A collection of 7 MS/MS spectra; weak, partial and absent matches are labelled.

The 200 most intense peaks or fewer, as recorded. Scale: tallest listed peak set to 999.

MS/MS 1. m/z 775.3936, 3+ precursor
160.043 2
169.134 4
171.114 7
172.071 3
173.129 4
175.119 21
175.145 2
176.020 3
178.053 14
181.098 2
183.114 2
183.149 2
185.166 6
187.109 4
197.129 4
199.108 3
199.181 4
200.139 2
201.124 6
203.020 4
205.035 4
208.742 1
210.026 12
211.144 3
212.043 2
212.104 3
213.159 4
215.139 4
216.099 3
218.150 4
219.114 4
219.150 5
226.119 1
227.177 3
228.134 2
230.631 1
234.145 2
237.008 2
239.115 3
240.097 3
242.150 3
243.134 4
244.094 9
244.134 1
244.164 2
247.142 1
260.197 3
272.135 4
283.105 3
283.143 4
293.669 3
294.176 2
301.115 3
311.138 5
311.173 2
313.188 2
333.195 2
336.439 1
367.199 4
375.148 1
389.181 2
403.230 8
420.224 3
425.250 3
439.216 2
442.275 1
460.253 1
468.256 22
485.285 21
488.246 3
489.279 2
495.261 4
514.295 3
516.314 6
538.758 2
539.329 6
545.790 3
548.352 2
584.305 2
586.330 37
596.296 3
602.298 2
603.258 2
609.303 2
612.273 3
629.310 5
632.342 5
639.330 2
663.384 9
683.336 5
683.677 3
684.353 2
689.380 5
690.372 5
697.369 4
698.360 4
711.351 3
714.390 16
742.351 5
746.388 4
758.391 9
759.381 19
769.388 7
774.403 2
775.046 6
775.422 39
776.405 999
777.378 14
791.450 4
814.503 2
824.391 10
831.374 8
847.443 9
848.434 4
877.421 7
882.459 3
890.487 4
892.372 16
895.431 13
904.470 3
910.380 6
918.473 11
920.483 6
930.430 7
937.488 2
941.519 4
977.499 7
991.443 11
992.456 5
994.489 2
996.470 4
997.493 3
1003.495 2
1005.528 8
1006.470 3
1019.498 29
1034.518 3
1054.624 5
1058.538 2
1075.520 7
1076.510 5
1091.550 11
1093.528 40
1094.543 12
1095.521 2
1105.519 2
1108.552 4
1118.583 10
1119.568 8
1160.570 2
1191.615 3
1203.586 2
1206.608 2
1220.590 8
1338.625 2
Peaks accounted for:
| m/z | ion |
|---|---|
| 234.145 | y2+ +SK |
| 495.261 | y4+ +NF |
| 609.303 | y5+ +N |
| 824.391 | y7+ +NT |
| 895.431 | y8+ +A |
| 996.470 | y9+ +T |
| 1093.528 | y10+ +P |
| 1206.608 | y11+ +L |
| 848.434 | y15++ |
| 1091.550 | y19++ |
| 242.150 | b3+ +AAV |
| 629.310 | b6+ +C[Carbamidomethyl]NI |
| 904.470 | b8+ +FK |
| 1019.498 | b9+ +D |
| 1118.583 | b10+ +V |
| 877.421 | y8-H2O+ |
| 439.216 | y8-H2O++ |
| 1075.520 | y10-H2O+ |
| 1076.510 | y10-NH3+ |
| 538.758 | y10-NH3++ |
| 612.273 | b6-NH3+ |
| 769.388 | p-H2O+++ |
Possible peptides:
#1 AAVC[Carbamidomethyl]NIFKDVLPTANTNNFSK (prob. 99%)

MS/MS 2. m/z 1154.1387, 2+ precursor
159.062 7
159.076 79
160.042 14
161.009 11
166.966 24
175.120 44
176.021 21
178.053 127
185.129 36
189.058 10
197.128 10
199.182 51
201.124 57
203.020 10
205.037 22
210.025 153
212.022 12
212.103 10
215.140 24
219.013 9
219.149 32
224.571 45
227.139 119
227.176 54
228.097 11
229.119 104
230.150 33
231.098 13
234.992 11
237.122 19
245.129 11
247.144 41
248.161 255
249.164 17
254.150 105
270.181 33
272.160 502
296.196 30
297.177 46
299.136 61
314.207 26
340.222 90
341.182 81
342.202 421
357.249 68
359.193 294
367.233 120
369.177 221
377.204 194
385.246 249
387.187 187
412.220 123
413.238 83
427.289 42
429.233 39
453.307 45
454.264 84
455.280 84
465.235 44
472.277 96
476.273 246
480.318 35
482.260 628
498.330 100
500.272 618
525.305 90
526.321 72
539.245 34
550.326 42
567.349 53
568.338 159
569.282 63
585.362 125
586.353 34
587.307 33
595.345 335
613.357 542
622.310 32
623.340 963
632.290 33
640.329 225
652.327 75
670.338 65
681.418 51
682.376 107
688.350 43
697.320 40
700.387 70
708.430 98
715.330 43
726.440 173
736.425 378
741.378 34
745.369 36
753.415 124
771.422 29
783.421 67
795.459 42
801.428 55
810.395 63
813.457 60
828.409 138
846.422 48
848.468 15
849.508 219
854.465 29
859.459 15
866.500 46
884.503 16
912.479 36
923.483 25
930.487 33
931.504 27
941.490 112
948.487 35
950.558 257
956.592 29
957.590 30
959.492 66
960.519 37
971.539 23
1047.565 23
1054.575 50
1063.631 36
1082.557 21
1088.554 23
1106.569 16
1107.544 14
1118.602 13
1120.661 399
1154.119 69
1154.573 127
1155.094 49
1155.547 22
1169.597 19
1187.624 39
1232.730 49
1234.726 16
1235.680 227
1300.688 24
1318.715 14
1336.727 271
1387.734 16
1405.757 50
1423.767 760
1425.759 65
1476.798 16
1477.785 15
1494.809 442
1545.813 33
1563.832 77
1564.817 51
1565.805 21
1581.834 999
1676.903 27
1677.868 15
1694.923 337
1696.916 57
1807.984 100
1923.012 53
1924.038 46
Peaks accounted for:
| m/z | ion |
|---|---|
| 248.161 | y2+ +TK |
| 377.204 | y3+ +E |
| 476.273 | y4+ +V |
| 623.340 | y5+ +F |
| 736.425 | y6+ +I |
| 849.508 | y7+ +L |
| 950.558 | y8+ +T |
| 1063.631 | y9+ +L |
| 1120.661 | y10+ +G |
| 1235.680 | y11+ +D |
| 1336.727 | y12+ +T |
| 1423.767 | y13+ +S |
| 1494.809 | y14+ +A |
| 1581.834 | y15+ +S |
| 1694.923 | y16+ +L |
| 1807.984 | y17+ +L |
| 1923.012 | y18+ +D |
| 159.076 | b2+ +SA |
| 272.160 | b3+ +L |
| 385.246 | b4+ +L |
| 500.272 | b5+ +D |
| 613.357 | b6+ +L |
| 726.440 | b7+ +L |
| 884.503 | b9+ +SA |
| 971.539 | b10+ +S |
| 1187.624 | b12+ +TD |
| 230.150 | y2-H2O+ |
| 359.193 | y3-H2O+ |
| 1318.715 | y12-H2O+ |
| 1405.757 | y13-H2O+ |
| 1476.798 | y14-H2O+ |
| 1563.832 | y15-H2O+ |
| 1676.903 | y16-H2O+ |
| 254.150 | b3-H2O+ |
| 367.233 | b4-H2O+ |
| 482.260 | b5-H2O+ |
| 595.345 | b6-H2O+ |
| 708.430 | b7-H2O+ |
| 795.459 | b8-H2O+ |
| 866.500 | b9-H2O+ |
| 1054.575 | b11-H2O+ |
| 1169.597 | b12-H2O+ |
| 357.249 | a4+ |
| 472.277 | a5+ |
| 585.362 | a6+ |
| 185.129 | int AL |
| 197.128 | int LT-H2O |
| 199.182 | int LL-CO |
| 201.124 | int LS |
| 215.140 | int LT |
| 219.149 | int FV-CO |
| 227.176 | int LL |
| 229.119 | int LD |
| 231.098 | int ET |
| 247.144 | int FV |
| 296.196 | int LLS-H2O |
| 314.207 | int LLS |
| 342.202 | int LLD |
| 387.187 | int TDGL |
| 413.238 | int ALLD |
| 429.233 | int DLLS |
| 249.164 | y2+ iso1 |
Possible peptides:
#1 SALLDLLSASTDGLTLIFVETK (prob. 99%)

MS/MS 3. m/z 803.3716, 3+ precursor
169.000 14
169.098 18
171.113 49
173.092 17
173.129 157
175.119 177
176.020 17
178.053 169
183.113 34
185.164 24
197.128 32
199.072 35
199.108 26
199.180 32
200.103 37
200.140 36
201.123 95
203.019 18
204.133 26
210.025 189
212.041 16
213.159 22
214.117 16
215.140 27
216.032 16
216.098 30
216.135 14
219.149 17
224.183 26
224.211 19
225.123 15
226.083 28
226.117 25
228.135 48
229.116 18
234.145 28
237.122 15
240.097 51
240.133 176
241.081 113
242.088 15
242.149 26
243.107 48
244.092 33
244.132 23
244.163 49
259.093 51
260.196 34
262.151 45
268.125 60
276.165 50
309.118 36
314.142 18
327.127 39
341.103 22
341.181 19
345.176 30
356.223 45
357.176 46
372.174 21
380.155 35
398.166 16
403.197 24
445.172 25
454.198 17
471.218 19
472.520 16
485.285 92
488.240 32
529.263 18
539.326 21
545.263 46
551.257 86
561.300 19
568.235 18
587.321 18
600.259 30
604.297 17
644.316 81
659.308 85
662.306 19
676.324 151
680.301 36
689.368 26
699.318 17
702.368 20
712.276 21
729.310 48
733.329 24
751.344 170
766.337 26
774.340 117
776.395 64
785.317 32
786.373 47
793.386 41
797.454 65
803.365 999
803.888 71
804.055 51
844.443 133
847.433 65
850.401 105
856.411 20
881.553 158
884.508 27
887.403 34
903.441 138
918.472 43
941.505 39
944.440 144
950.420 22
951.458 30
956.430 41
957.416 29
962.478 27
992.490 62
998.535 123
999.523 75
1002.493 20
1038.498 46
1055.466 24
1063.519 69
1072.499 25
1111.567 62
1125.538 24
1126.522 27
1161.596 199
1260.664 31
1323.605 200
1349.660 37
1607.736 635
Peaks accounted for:
| m/z | ion |
|---|---|
| 234.145 | y2+ +SK |
| 551.257 | y5+ +STE |
| 680.301 | y6+ +E |
| 751.344 | y7+ +A |
| 850.401 | y8+ +V |
| 951.458 | y9+ +T |
| 1038.498 | y10+ +S |
| 1125.538 | y11+ +S |
| 1323.605 | y13+ +PT |
| 662.306 | y13++ |
| 259.093 | b2+ +[Acetyl]-SE |
| 372.174 | b3+ +I |
| 600.259 | b5+ +NN |
| 729.310 | b6+ +E |
| 956.430 | b8+ +NL |
| 216.135 | y2-H2O+ |
| 345.176 | y3-H2O+ |
| 173.092 | y3-H2O++ |
| 733.329 | y7-H2O+ |
| 241.081 | b2-H2O+ |
| 712.276 | b6-NH3+ |
| 803.365 | p+++ |
Possible peptides:
#1 [Acetyl]-SEINNENLEPTSSTVAESTESK (prob. 99%)

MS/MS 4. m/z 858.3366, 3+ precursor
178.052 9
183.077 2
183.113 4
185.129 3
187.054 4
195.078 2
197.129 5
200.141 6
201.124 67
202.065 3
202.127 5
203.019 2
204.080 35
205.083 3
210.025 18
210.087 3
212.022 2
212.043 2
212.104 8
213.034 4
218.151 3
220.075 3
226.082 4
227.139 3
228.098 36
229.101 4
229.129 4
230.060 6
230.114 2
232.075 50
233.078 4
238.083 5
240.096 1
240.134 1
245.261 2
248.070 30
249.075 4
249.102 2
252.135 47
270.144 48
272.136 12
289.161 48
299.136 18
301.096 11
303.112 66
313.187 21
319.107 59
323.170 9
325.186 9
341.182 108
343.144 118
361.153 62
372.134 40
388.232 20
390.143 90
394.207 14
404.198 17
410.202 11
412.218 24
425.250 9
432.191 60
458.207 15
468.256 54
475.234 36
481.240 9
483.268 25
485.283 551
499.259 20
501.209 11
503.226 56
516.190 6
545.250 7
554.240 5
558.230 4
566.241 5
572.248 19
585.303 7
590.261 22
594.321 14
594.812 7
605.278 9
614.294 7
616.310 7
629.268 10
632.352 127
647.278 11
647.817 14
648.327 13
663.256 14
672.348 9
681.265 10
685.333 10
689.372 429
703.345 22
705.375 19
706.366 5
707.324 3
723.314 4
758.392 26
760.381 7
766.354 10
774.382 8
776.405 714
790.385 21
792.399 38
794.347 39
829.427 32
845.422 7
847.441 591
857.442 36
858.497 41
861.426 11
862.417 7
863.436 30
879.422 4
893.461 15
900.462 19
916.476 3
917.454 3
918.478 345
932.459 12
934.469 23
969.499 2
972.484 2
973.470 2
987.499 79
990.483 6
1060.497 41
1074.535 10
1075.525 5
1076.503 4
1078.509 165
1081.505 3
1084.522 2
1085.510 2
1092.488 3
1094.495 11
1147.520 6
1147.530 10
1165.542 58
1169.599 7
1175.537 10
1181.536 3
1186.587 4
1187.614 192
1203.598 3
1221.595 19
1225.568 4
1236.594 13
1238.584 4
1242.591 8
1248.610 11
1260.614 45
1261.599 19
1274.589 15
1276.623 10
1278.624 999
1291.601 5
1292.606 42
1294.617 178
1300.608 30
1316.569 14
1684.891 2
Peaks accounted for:
| m/z | ion |
|---|---|
| 1060.497 | y9+ |
| 1175.537 | y10+ +D |
| 232.075 | b2+ +AC[Carbamidomethyl] |
| 1300.608 | y12-NH3+ |
| 204.080 | a2+ |
| 205.083 | a2+ iso1 |
| 233.078 | b2+ iso1 |
Possible peptides:
#1 AC[Carbamidomethyl]C[Carbamidomethyl]AHDHDC[Carbamidomethyl]EAADC[Carbamidomethyl]GVAYSLYK (prob. 60%)
#2 another sequence or form (prob. 40%)

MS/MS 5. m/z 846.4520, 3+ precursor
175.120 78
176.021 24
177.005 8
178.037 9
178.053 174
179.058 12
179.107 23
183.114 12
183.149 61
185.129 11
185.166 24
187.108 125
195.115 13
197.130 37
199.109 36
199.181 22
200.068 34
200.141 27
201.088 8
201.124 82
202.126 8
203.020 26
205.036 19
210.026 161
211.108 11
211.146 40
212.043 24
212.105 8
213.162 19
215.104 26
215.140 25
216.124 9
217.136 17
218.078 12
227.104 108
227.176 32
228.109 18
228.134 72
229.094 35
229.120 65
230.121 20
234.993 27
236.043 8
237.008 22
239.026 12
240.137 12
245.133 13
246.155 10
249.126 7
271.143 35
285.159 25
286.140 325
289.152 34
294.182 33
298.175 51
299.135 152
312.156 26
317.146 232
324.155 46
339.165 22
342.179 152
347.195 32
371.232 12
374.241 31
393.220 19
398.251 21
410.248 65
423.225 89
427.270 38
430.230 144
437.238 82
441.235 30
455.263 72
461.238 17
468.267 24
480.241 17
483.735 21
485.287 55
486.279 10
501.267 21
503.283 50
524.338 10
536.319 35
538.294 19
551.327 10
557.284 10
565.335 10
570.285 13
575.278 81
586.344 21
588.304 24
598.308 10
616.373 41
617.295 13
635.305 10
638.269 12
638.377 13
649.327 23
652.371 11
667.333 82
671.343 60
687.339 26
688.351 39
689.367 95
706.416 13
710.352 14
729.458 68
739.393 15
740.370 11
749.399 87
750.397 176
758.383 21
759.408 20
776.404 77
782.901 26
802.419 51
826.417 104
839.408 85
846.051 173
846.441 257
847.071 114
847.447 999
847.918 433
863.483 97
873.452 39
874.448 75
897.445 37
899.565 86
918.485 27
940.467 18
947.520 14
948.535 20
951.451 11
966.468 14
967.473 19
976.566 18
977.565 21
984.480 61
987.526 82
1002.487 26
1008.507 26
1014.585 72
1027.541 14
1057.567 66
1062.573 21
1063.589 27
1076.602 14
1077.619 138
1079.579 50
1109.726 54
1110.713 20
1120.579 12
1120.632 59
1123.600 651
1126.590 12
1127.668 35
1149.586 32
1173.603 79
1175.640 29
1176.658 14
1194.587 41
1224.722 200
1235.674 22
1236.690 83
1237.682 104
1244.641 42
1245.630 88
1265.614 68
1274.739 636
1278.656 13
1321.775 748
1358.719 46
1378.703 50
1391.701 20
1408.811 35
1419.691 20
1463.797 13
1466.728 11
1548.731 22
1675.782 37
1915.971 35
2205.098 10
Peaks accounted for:
| m/z | ion |
|---|---|
| 374.241 | y3+ +NIK |
| 503.283 | y4+ +E |
| 616.373 | y5+ +L |
| 729.458 | y6+ +L |
| 899.565 | y8+ +GL |
| 1014.585 | y9+ +D |
| 1127.668 | y10+ +L |
| 1224.722 | y11+ +P |
| 1321.775 | y12+ +P |
| 1408.811 | y13+ +S |
| 215.104 | b2+ +DV |
| 312.156 | b3+ +P |
| 187.108 | a2+ |
Possible peptides:
#1 DVPEPITEFTSPPLDGLLLENIK (prob. 99%)

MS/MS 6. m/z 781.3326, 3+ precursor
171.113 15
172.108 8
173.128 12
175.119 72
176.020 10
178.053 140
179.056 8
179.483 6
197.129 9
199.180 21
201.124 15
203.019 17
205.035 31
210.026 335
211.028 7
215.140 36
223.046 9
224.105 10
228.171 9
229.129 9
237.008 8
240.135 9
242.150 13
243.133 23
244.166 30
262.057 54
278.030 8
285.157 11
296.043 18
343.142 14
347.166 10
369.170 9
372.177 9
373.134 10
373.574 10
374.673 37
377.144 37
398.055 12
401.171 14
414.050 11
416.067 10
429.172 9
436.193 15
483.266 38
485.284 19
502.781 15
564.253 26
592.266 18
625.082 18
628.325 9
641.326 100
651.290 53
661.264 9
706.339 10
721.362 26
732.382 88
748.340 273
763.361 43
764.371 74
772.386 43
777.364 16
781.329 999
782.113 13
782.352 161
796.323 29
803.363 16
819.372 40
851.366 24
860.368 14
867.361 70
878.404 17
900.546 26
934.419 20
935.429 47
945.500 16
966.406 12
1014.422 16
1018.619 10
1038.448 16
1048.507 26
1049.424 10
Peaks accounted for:
| m/z | ion |
|---|---|
| 175.119 | y1+ +R |
| 436.193 | y3+ +TC[Carbamidomethyl] |
| 564.253 | y5+ +GA |
| 651.290 | y6+ +S |
| 748.340 | y7+ +P |
| 374.673 | y7++ |
| 819.372 | y8+ +A |
| 934.419 | y9+ +D |
| 1049.424 | y10+ +D |
| 171.113 | b2+ +VA |
| 285.157 | b3+ +N |
| 860.368 | b8+ |
| 1014.422 | b10-H2O+ |
| 781.329 | p+++ |
| 373.134 | int NEE |
| 377.144 | int FND |
Possible peptides:
#1 VANEETDTATFNDDAPSGATC[Carbamidomethyl]R (prob. 99%)

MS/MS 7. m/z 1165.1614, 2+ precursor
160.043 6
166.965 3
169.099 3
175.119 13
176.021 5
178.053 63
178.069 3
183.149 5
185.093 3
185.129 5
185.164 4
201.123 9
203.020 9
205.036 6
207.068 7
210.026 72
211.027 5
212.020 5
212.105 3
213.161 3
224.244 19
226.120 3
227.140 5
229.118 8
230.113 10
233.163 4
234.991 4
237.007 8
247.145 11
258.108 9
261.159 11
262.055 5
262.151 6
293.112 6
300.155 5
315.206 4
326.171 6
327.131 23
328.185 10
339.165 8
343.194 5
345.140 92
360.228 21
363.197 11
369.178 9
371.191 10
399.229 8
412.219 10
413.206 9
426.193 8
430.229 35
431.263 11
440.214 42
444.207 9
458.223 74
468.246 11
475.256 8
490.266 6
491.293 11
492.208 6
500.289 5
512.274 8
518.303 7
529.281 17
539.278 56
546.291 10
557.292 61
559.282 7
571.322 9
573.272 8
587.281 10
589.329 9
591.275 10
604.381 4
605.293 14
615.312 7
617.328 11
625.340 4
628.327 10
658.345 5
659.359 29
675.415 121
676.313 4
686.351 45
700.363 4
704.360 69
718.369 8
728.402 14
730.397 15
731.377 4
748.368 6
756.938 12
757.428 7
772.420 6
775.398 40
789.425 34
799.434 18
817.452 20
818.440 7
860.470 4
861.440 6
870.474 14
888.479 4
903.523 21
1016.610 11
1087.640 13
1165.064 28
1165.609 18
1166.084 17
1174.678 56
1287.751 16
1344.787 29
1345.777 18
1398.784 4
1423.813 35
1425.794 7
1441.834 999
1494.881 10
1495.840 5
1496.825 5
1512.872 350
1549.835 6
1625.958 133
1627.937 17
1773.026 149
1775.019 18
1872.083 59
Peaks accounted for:
| m/z | ion |
|---|---|
| 175.119 | y1+ +R |
| 262.151 | y2+ +S |
| 363.197 | y3+ +T |
| 491.293 | y4+ +K |
| 604.381 | y5+ +L |
| 675.415 | y6+ +A |
| 903.523 | y8+ +ID |
| 1016.610 | y9+ +I |
| 1087.640 | y10+ +A |
| 1174.678 | y11+ +S |
| 1287.751 | y12+ +L |
| 1344.787 | y13+ +G |
| 1441.834 | y14+ +P |
| 1512.872 | y15+ +A |
| 756.938 | y15++ |
| 1625.958 | y16+ +L |
| 1773.026 | y17+ +F |
| 1872.083 | y18+ +V |
| 230.113 | b3+ +SAA |
| 345.140 | b4+ +D |
| 458.223 | b5+ +I |
| 557.292 | b6+ +V |
| 704.360 | b7+ +F |
| 817.452 | b8+ +L |
| 888.479 | b9+ +A |
| 1423.813 | y14-H2O+ |
| 1495.840 | y15-NH3+ |
| 212.105 | b3-H2O+ |
| 327.131 | b4-H2O+ |
| 440.214 | b5-H2O+ |
| 539.278 | b6-H2O+ |
| 686.351 | b7-H2O+ |
| 799.434 | b8-H2O+ |
| 870.474 | b9-H2O+ |
| 430.229 | a5+ |
| 169.099 | int AP |
| 185.129 | int LA |
| 185.164 | int IV-CO |
| 201.123 | int LS |
| 213.161 | int IV |
| 226.120 | int APG |
| 229.118 | int DI |
| 233.163 | int FL-CO |
| 247.145 | int VF |
| 258.108 | int AAD |
| 261.159 | int FL |
| 300.155 | int ADI |
| 328.185 | int DIV |
| 360.228 | int IVF |
| 371.191 | int AADI |
| 431.263 | int VFLA |
| 475.256 | int DIVF |
Possible peptides:
#1 SAADIVFLAPGLSAIIDALKTSR (prob. 99%)

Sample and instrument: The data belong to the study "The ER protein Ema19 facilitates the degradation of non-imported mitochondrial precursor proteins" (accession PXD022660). Organisms in this study: Chlamydomonas reinhardtii and Saccharomyces cerevisiae. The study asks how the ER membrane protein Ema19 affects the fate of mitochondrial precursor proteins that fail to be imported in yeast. The enzyme used for digestion was trypsin. Data acquired on Q Exactive HF. Fragment peaks have been charge-reduced to 1+ wherever their charge could be determined.